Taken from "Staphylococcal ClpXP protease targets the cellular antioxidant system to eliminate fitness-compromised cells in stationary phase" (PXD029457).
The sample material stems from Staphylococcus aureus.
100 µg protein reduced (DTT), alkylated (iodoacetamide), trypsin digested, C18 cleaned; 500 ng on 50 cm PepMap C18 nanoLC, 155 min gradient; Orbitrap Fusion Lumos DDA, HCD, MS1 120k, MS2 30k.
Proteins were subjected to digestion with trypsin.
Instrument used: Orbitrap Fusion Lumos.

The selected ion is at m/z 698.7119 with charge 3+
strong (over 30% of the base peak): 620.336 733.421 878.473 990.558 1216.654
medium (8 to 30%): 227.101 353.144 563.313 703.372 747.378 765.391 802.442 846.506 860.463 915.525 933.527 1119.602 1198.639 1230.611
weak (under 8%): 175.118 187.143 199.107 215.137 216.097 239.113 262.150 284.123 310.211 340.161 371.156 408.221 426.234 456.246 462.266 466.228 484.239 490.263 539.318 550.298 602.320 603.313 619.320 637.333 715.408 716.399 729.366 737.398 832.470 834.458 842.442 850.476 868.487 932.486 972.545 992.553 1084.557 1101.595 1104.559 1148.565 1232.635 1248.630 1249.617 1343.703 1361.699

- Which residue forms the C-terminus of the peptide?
  Arginine [R].

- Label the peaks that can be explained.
  y1 +R (175.118), y4 +SSL (462.266), y5 +T (563.313), y6 +G (620.336), y7 +I (733.421), y8 +I (846.506), y9 +S (933.527), y10 +G (990.558), y11 +E (1119.602), y12 +P (1216.654), b2 +TH (239.113), b3 +T (340.161), b5 +PL (550.298), b6 +S (637.333), b7 +Q (765.391), b8 +L (878.473), b10 +PE (1104.559), b12 +GS (1248.630), b13 +I (1361.699), y6-H2O (602.320), y6-NH3 (603.313), y7-H2O (715.408), y7-NH3 (716.399), y9-H2O (915.525), y10-H2O (972.545), y11-H2O (1101.595), y12-H2O (1198.639), b6-H2O (619.320), b7-H2O (747.378), b12-H2O (1230.611), b13-H2O (1343.703), a7 (737.398), a8 (850.476), internal TP (199.107), internal SQ (216.097), internal PE (227.101), internal PEG (284.123), internal PEGS (371.156), internal PLSQ (426.234), internal PEGSI (484.239), internal PLSQL (539.318)

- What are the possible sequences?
  THTPLSQLPEGSIIGTSSLR, 0.99

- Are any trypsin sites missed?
  No, none.

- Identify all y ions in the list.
  y1, y4, y5, y6, y7, y8, y9, y10, y11 and y12.

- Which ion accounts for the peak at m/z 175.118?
  You are looking at y1 at m/z 175.118, which corresponds to the last residue (R), charge 1+.

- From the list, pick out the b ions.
  b2, b3, b5, b6, b7, b8, b10, b12 and b13.